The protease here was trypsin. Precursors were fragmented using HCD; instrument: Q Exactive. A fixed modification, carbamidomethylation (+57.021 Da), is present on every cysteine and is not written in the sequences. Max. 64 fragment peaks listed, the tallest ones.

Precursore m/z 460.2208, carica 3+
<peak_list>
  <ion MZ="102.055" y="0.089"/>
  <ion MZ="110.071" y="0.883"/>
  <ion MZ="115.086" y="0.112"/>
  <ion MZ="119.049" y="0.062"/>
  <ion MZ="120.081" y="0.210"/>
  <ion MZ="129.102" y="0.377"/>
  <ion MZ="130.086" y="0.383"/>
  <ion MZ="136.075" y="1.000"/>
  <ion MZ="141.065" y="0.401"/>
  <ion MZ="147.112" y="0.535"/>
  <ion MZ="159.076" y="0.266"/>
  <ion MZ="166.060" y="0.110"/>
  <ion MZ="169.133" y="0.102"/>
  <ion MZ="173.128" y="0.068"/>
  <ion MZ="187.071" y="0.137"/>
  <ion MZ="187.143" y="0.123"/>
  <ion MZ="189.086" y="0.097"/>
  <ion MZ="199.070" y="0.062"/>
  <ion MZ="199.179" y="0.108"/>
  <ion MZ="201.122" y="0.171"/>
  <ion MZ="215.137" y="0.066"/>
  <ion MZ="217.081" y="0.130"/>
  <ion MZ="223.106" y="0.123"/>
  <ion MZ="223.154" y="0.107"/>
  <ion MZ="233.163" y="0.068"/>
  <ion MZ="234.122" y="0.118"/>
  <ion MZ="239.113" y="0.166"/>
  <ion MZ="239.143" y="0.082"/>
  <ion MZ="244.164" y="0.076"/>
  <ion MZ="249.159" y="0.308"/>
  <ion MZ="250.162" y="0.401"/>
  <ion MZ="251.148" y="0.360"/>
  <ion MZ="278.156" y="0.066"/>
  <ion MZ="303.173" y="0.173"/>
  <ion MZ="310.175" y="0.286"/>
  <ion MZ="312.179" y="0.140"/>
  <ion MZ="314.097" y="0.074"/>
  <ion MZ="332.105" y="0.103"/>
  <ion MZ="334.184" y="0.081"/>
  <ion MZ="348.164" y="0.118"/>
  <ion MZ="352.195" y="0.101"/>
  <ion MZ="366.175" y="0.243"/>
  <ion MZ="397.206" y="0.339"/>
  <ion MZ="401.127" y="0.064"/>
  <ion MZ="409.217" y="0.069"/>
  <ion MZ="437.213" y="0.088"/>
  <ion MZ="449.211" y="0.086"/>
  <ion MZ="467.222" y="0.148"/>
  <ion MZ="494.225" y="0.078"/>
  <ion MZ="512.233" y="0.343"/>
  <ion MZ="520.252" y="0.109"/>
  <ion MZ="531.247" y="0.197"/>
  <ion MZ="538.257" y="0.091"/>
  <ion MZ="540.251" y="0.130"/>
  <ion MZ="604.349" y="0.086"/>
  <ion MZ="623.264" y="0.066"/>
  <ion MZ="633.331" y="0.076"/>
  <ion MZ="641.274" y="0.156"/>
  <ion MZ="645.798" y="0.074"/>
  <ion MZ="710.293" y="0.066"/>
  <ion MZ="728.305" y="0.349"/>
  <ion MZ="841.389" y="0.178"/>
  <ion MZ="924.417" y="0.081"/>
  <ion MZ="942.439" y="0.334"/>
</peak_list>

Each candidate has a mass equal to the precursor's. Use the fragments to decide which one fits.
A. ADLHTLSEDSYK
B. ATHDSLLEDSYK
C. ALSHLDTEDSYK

A. Per candidate, the matched b and y ions number 12 for A, 5 for B and 6 for C.

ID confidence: 0.99
Fragment assignments: 102.055 Imm-E, 110.071 Imm-H, 129.102 y1-H2O, 130.086 y1-NH3, 136.075 Imm-Y, 147.112 y1, 159.076 a2, 173.128 LS-CO internal, 187.071 b2, 187.143 TL-CO internal, 189.086 SE-CO internal, 199.070 SE-H2O internal, 201.122 LS internal, 215.137 TL internal, 217.081 SE internal, 223.154 LH-CO internal, 239.113 HT internal, 251.148 LH internal, 310.175 y2, 314.097 SED-H2O internal, 332.105 SED internal, 334.184 LHT-H2O internal, 352.195 LHT internal, 366.175 DLH internal, 397.206 y3, 409.217 a4, 437.213 b4, 467.222 DLHT internal, 494.225 y4-H2O, 512.233 y4, 520.252 b5-H2O, 531.247 y9-H2O(2+), 538.257 b5, 540.251 y9(2+), 623.264 y5-H2O, 633.331 b6-H2O, 641.274 y5, 645.798 y11-NH3(2+), 710.293 y6-H2O, 728.305 y6, 841.389 y7, 942.439 y8